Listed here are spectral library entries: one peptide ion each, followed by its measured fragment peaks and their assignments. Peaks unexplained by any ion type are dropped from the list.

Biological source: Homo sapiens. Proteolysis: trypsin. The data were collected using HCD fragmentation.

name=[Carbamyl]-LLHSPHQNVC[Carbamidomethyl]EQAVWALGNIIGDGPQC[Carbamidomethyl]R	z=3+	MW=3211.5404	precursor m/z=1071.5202
|ProductMz|height|ion|
|:---|:---|:---|
|779.3634|100.0|b13^2|
|828.8967|78.8|b14^2|
|1186.5599|74.3|y11|
|617.2805|70.4|y5|
|789.3282|66.2|y7|
|902.4119|63.3|y8|
|957.4543|60.8|b16^2|
|743.8446|38.3|b12^2|
|1299.6438|37.8|y12|
|1556.7603|33.9|y14|
|1370.6818|29.2|y13|
|921.9363|28.3|b15^2|
|1656.7961|23.3|b14|
|1129.5389|22.1|y10|
|1156.0726|18.4|b20^2|
|1099.5288|16.2|b19^2|
|1015.4953|15.6|y9|
|732.3074|12.5|y6|
|1013.9983|11.1|b17^2|
|1069.5485|10.3|b9|
|560.2597|10.0|y4|
|407.2390|9.6|b3|
|1042.5081|9.2|b18^2|
|770.8540|8.2|b13-NH3^2|
|494.2708|8.1|b4|
|679.8145|7.8|b11^2|
|820.3853|7.7|b14-NH3^2|
|1169.5339|7.3|y11-NH3|
|948.9463|7.2|b16-NH3^2|
|913.4175|7.1|b15-NH3^2|
|1655.8397|6.4|y15|
|770.3602|5.7|b13-H2O^2|
|856.4399|5.3|b7|
|335.1487|5.2|y2|
|728.3848|4.8|b6|
|1147.5592|4.6|b20-NH3^2|
|778.8865|4.6|y14^2|
|1486.6815|4.6|b12|
|1353.6566|4.5|y13-NH3|
|1358.6226|4.3|b11|
|1212.6162|4.3|b21^2|
|1282.6207|4.1|y12-NH3|
|1842.8679|3.7|b15|
|1229.5835|3.6|b10|
|970.4847|3.5|b8|
|285.1549|3.2|int(LGN)|
|735.3333|3.1|b12-NH3^2|
|258.1232|3.0|int(WA)|
|1091.0112|3.0|b19-NH3^2|
|948.4463|2.9|b16-H2O^2|
|819.8919|2.9|b14-H2O^2|
|1639.7699|2.8|b14-NH3|
|489.1752|2.8|int(C[Carbamidomethyl]EQA)|
|615.2944|2.8|b10^2|
|1065.8394|2.8|parent-NH3^3|
|1913.9033|2.7|b16|
|357.1906|2.7|int(AVW)|
|772.3051|2.6|y7-NH3|
|1726.8616|2.5|y16|
|398.2375|2.4|int(LGNI)|
|535.2784|2.4|b9^2|
|428.2273|2.3|int(AVWA)|
|650.3258|2.2|y12^2|
|992.4900|2.2|y18^2|
|734.8402|2.1|b12-H2O^2|
|885.3934|2.0|y8-NH3|
|418.1384|2.0|int(C[Carbamidomethyl]EQ)|
|1112.5210|2.0|y10-NH3|
Est. probability: 0.99

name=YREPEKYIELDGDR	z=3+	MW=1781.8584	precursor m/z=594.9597
|ProductMz|height|ion|
|:---|:---|:---|
|704.3206|100.0|y6|
|575.2784|59.0|y5|
|817.4013|51.1|y7|
|347.1677|50.4|y3|
|803.4050|47.1|b6|
|675.3111|38.4|b5|
|175.1189|36.6|y1|
|462.1947|34.9|y4|
|136.0759|26.4|Y immonium|
|980.4651|22.7|y8|
|249.1597|22.6|int(YI-CO)|
|449.2174|18.1|b3|
|483.7368|17.6|b7^2|
|474.7325|13.5|b7-H2O^2|
|540.2795|11.7|b8^2|
|686.3102|11.4|y6-H2O|
|320.1713|11.2|b2|
|303.1456|10.1|b2-NH3|
|243.1343|9.2|int(IE)|
|421.2180|5.1|a3|
|277.1549|4.7|int(YI)|
|215.1398|3.1|int(IE-CO)|
|286.1524|2.1|int(RE)|
Est. probability: 0.99